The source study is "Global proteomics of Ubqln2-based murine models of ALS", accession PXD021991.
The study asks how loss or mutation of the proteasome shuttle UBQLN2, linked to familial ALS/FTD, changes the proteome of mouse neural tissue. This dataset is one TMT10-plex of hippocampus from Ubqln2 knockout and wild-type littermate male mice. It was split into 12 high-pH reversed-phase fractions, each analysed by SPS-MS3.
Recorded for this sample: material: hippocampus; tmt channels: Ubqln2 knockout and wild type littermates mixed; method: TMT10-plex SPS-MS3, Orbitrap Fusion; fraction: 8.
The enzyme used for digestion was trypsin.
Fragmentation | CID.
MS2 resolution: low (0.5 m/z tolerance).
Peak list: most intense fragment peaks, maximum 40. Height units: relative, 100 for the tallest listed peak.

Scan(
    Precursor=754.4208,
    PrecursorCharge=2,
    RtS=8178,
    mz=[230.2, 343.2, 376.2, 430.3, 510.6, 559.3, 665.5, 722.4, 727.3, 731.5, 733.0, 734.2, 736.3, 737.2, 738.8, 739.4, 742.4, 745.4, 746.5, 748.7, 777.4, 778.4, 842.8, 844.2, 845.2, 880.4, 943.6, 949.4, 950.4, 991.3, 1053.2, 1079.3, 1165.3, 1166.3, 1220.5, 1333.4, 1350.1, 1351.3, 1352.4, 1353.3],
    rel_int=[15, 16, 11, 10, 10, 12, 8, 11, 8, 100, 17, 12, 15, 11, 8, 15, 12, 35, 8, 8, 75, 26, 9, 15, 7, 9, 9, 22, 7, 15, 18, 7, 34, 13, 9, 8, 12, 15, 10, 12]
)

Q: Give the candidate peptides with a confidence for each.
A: (+229.16)-LSEGDLFTQLR - secure

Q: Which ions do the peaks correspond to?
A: b(1) at 343.2, b(2) at 430.3, b(3) at 559.3, b(5) at 731.5, precursor-H2O(2+) at 745.4, y(6) at 777.4, y(6) iso1 at 778.4, b(6) at 844.2, b(6) iso1 at 845.2, y(8) at 949.4, y(8) iso1 at 950.4, b(7) at 991.3, y(10) at 1165.3, y(10) iso1 at 1166.3, b(9) at 1220.5, b(10) at 1333.4

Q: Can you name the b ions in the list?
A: b1, b2, b3, b5, b6, b7, b9 and b10.